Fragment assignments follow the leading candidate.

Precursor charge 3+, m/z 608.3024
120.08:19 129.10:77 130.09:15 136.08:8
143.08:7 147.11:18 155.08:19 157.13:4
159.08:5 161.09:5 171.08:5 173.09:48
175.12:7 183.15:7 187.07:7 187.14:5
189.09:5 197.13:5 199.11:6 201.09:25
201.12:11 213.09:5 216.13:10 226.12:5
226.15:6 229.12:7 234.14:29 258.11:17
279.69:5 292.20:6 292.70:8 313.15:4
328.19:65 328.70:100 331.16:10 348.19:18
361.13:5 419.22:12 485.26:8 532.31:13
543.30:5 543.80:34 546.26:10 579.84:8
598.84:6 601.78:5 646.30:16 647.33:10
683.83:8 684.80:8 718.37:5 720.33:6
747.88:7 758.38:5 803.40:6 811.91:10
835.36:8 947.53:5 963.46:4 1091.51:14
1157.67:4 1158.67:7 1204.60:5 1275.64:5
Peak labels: 147.11 y1+ +K; 234.14 y2+ +S; 348.19 y3+ +N; 419.22 y4+ +A; 532.31 y5+ +L; 718.37 y7+ +AD; 683.83 y12++; 747.88 y13++ +K; 811.91 y15++ +GA; 201.09 b2+ +AE; 258.11 b3+ +G; 646.30 b12++; 129.10 y1-H2O+; 130.09 y1-NH3+; 216.13 y2-H2O+; 331.16 y3-NH3+; 1091.51 y10-H2O+; 546.26 y10-H2O++; 803.40 y15-NH3++; 173.09 a2+; 120.08 Imm-F
Peptide matches:
1. AEGAKTRDEFADLANSK (0.99)
Mods: none
Chemical formula: C76H123N23O29
Error: -0.2 ppm
Intensity explained: 46%
Bond coverage: 10 of 16
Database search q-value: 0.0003
Stretches of unproven order: A1-E2, T6-F10, A11-D12

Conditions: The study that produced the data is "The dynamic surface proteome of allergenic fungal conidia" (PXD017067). The study profiles surface-exposed and secreted proteins of allergenic fungal conidia by trypsin shaving, comparing the Aspergillus fumigatus surface proteome across growth temperatures and germination stages, and extends the comparison to Alternaria alternata, Penicillium rubens and Cladosporium herbarum. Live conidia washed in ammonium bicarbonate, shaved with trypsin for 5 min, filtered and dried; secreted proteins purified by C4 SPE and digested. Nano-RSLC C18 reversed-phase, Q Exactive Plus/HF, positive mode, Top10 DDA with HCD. Sample details: organism: Alternaria alternata; material: resting conidia. Digestion was done with trypsin.